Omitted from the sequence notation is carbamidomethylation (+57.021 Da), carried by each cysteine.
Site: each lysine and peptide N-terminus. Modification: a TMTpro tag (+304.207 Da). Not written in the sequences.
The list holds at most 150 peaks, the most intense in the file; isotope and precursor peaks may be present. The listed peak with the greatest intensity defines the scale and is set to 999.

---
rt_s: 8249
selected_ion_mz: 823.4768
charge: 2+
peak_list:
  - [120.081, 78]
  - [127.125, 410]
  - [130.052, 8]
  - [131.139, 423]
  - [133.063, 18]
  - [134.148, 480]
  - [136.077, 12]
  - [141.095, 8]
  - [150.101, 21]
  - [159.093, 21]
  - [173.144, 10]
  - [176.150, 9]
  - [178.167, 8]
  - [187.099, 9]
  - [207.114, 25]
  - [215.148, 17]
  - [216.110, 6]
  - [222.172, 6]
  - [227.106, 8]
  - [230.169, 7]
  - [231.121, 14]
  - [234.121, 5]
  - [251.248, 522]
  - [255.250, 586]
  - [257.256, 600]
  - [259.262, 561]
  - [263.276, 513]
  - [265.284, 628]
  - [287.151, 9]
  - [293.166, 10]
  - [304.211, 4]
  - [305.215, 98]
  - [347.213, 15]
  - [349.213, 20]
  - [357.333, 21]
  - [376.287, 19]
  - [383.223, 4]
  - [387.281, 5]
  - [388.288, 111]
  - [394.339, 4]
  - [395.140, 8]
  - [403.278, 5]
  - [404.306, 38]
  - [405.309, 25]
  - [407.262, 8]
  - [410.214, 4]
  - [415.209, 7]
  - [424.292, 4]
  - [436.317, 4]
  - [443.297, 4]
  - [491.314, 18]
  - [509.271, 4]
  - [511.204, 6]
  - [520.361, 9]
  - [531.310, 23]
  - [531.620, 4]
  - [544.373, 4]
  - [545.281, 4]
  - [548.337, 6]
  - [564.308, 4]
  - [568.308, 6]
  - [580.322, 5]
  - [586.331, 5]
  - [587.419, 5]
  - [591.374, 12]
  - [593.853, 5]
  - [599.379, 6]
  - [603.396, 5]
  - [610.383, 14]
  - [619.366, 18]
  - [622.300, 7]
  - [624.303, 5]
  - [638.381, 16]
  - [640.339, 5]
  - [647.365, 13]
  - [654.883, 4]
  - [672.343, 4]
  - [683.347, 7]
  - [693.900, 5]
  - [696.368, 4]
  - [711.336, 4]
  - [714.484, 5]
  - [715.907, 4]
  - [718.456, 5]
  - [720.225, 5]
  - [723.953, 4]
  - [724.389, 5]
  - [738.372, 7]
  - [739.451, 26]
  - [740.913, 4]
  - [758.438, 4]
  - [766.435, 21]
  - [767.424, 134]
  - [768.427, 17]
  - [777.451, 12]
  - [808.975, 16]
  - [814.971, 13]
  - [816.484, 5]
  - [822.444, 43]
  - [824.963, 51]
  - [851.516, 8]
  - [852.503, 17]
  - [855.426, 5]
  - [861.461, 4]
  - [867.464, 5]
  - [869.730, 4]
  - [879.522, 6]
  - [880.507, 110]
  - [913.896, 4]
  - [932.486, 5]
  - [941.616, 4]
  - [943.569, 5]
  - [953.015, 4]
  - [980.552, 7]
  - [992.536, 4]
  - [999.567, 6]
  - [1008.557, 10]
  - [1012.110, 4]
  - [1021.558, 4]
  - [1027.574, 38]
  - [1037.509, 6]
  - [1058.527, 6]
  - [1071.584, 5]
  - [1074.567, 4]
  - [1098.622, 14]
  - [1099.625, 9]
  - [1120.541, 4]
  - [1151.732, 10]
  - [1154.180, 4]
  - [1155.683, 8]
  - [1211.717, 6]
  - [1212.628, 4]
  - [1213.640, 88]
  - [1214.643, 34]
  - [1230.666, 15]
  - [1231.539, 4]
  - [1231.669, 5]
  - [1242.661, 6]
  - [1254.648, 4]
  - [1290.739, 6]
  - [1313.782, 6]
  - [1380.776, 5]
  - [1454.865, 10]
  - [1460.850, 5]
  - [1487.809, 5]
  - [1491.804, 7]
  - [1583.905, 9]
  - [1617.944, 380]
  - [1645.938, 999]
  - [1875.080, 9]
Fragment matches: {"548.337": "y2", "619.366": "y3", "766.435": "y4", "879.522": "y5", "1008.557": "y6", "1242.661": "y8", "491.314": "b2", "638.381": "b3", "767.424": "b4", "880.507": "b5", "1027.574": "b6", "1098.622": "b7", "531.310": "y2-NH3", "376.287": "a1", "610.383": "a3", "1645.938": "prec", "120.081": "immonium F", "305.215": "intact tag", "127.125": "tag reporter", "131.139": "tag reporter", "134.148": "tag reporter", "768.427": "b4 13C", "1099.625": "b7 13C"}
Possible sequences:
  VSFELFAD(-h2o)K (confidence 40%)
  other (confidence 60%)

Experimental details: Sample source (organism): Cricetulus griseus. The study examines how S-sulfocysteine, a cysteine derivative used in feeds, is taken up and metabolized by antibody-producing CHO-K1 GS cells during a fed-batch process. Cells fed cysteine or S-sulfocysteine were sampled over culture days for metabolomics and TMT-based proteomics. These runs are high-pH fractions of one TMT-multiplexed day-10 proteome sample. Experimental condition: run type: fraction series; strain: CHO-K1 GS; material: cells; extract: tryptic peptides, high pH reversed-phase fraction; fraction: fraction 4. Protease used: trypsin. Tandem mass spectra were obtained on timsTOF Pro.